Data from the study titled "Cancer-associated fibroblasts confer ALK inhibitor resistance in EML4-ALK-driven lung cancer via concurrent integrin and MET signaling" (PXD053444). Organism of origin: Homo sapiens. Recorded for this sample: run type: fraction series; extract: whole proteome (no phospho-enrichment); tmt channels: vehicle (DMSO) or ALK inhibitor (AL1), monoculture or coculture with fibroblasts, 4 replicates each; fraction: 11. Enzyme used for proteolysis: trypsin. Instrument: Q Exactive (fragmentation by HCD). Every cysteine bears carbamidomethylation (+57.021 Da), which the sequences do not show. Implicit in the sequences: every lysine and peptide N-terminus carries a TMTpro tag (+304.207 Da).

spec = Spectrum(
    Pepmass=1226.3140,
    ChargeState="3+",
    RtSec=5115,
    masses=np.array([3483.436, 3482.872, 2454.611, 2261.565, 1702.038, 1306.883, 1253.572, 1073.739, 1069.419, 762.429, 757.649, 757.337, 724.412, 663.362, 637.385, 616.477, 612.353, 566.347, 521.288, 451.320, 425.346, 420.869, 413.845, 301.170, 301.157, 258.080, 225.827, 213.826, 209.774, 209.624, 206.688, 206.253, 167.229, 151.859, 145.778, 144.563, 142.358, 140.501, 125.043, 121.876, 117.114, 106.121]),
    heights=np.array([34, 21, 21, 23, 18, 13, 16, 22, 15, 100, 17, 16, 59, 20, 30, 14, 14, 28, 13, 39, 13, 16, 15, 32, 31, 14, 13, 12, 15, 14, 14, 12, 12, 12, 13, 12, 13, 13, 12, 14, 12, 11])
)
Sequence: SEAAVPPWVDTNDEETIQQQILALSADK, probability 90%
Formula: C149[13C]14H260N36[15N]4O55
Precursor error: +2.0 ppm
Matched intensity: 34%
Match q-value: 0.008
Protein match: Synapse-associated protein 1 (SYAP1, Q96A49)
Position in protein: 120-147
Species: Homo sapiens
Measured neutral mass: 3675.920 Da
Marked peaks: 451.320 y1, 521.288 b2, 566.347 y2, 637.385 y3, 663.362 b4, 724.412 y4, 762.429 b5